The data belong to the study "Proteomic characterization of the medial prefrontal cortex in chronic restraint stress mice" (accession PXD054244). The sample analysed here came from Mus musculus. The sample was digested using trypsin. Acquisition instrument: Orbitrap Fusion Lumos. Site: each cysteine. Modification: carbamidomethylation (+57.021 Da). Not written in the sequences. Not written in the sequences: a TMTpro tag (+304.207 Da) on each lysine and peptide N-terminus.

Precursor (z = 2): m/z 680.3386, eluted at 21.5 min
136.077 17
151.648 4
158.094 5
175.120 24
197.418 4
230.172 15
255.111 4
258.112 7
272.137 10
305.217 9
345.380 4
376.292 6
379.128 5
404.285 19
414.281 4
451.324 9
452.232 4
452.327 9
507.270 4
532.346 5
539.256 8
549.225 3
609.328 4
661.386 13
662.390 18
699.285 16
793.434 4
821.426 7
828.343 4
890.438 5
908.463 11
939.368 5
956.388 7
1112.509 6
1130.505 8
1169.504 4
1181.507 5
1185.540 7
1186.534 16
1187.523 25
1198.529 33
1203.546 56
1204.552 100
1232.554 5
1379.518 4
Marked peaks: y1+ = 175.120; y3+ = 452.232; y4+ = 539.256; y5+ = 699.285; y6+ = 828.343; y7+ = 956.388; b1+ = 404.285; b2+ = 532.346; b3+ = 661.386; b4+ = 821.426; b5+ = 908.463; b7+ = 1185.540; y1-NH3+ = 158.094; y2-NH3+ = 272.137; y7-NH3+ = 939.368; b5-H2O+ = 890.438; a1+ = 376.292; imm. Y = 136.077; whole tag = 305.217
Interpretation: VQECSYNR (prob. 99%)
Mods: only the fixed ones
Chemical formula: C50[13C]7H91N15[15N]2O19S
Mass error: +3.9 ppm
Explained intensity: 33%
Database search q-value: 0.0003
Species: Mus musculus
Observed mass: 1358.663 Da
Residues whose order the peaks leave open: Y6-N7